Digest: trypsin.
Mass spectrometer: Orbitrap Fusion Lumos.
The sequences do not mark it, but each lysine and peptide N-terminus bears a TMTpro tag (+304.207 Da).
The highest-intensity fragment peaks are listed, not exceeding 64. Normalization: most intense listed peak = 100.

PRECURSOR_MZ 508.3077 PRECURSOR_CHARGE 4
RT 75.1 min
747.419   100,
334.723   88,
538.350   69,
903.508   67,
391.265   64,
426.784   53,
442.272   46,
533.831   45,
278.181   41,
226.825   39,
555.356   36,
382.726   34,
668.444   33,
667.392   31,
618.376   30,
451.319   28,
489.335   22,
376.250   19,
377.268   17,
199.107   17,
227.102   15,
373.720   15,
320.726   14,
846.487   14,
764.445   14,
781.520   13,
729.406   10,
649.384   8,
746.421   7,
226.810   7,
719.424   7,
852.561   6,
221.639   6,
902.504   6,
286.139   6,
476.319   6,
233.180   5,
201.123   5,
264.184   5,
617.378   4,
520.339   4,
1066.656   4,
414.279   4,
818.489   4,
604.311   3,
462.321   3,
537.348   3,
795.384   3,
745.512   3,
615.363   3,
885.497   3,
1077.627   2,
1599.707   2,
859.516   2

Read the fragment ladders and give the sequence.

Neutral precursor mass: 2029.202 Da, from m/z 508.3077 at charge 4+.

y series from the C-terminal end, starting value H2O + H+ (19.018):
y1 451.319: +432.301 = K(+304.21)
y2 538.350: +87.031 = S
y3 667.392: +129.042 = E
y4 764.445: +97.053 = P
From the last y ion to the intact peptide (MH+): 1265.76 = a gap, left open

Reading the b ions from the N-terminus, with a proton (1.007) as the start:
b1 442.272: +441.265 = H with the terminal +304.21
b2 555.356: +113.084 = L/I
b3 668.444: +113.088 = L/I
b4 781.520: +113.076 = L/I
b5 852.561: +71.041 = A
b7 1066.656: +214.095 = a gap (could be D + V, in either order)

Joining the ladders at b 1066.656 and y 764.445: 200.12 = a gap (could be L/I + S, or T + V, in either order)

That gives HLLLA<214.095><200.12>PESK; these steps do not settle the rest. Each L may be isoleucine.

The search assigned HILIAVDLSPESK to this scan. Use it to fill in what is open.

- VD: calculated 214.095, observed 214.095
- LS: calculated 200.116, observed 200.12
Peptide mass: 2029.207 Da (calculated).

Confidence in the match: 99%
Peak labels: internal-PE-CO 199.107, internal-LS 201.123, b1 2+ 221.639, internal-PE 227.102, b2 2+ 278.181, internal-AVD 286.139, b3 2+ 334.723, y4-H2O 2+ 373.720, y4 2+ 382.726, b4 2+ 391.265, a1 414.279, b5 2+ 426.784, b1 442.272, y1 451.319, b6 2+ 476.319, y2-H2O 520.339, b7 2+ 533.831, b2-H2O 537.348, y2 538.350, b2 555.356, y3-H2O 649.384, y3 667.392, b3 668.444, y4-NH3 747.419, y4 764.445, b4 781.520, b5 852.561, b7 1066.656